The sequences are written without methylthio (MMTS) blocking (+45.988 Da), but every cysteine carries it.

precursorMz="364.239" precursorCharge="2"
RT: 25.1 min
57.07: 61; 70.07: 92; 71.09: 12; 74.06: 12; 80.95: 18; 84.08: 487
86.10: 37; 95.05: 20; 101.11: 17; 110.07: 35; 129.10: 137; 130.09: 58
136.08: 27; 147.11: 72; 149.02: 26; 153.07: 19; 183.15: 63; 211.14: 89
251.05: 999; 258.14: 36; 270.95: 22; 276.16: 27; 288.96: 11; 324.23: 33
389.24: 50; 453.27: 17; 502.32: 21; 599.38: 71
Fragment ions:
276.16: y3 +VAS
389.24: y4 +I
502.32: y5 +L
599.38: y6 +P
258.14: y3-H2O
101.11: a1
70.07: imm. P
84.08: imm. K-NH3
86.10: imm. L/I
Peptide matches:
1. KPLIVAS (high, 85%)
Modified residues: none
Theoretical neutral mass: 726.4640 Da
Share of listed intensity explained: 33%
Protein match: 2-oxoadipate dehydrogenase complex component E1 (DHTKD1, Q96HY7)
Species: Homo sapiens
Specificity: one end was not made by the enzyme

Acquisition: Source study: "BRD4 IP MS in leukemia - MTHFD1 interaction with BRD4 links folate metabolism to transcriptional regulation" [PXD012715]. Origin (species): Homo sapiens. Recorded for this sample: strain: MV4-11; material: nuclear extract of leukemia cells; treatment: anti-BRD4 pull-down; extract: BRD4 immunopurification, on-bead digest. Digest: trypsin. Spectra from Q Exactive, fragmentation method HCD.